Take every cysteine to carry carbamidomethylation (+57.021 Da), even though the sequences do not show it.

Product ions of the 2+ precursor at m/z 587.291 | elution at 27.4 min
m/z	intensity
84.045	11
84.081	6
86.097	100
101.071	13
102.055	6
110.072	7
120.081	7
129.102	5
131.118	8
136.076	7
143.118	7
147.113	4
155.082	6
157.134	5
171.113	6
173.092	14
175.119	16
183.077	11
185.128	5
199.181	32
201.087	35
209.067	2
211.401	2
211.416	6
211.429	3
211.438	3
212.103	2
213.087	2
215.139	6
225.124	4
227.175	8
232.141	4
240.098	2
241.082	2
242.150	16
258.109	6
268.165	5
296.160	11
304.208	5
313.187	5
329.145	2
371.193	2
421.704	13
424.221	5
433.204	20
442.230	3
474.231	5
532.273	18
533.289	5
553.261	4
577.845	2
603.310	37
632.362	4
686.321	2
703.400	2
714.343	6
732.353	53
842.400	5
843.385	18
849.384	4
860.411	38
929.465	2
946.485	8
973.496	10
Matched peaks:
immonium L/I	86.097
y6	732.353
y7	860.411
y5	603.310
b2	201.087
y3	433.204
y4	532.273
y7-NH3	843.385
int LQ	242.150
y1	175.119
a2	173.092
immonium Q	101.071
y7-H2O++	421.704
immonium E-H2O	84.045
b3-H2O	296.160
b2-H2O	183.077
y8	973.496
int AV-CO	143.118
int QE	258.109
y6-H2O	714.343
a1	102.055
int AV	171.113
int ALQ	313.187
int AL-CO	157.134
b4-H2O	424.221
int AL	185.128
y7-H2O	842.400
b5-H2O	553.261
b4	442.230
int QEA	329.145
int QE-H2O	240.098
int LQE	371.193
Top candidate: EALQEAVEER
Estimated probability: 99%
Formula: C48H80N14O20
Theoretical neutral mass: 1172.5673 Da
Intensity explained: 75%
Cleavages seen: 7 of 9
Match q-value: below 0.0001
Source protein: Co-chaperone protein HscB homolog (hscB, Q0KCG8)
Residues: 102-111
Protein's organism: Cupriavidus necator
Order not fixed by the main ion series: E1-A2

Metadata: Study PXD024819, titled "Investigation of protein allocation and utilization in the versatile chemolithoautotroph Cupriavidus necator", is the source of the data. Sample: Cupriavidus necator H16. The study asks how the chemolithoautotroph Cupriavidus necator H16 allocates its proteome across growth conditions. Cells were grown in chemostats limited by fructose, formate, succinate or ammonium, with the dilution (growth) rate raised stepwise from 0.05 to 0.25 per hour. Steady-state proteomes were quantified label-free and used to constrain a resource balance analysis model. Experimental condition: strain: H16 (DSM 428); genome: GCA_000009285.2; material: whole cells; setting: chemostat steady state; medium: minimal medium, ammonium limitation (fructose carbon source); dilution rate: 0.25 per hour. Proteolytic enzyme: trypsin. Instrument and fragmentation method: Q Exactive HF, HCD.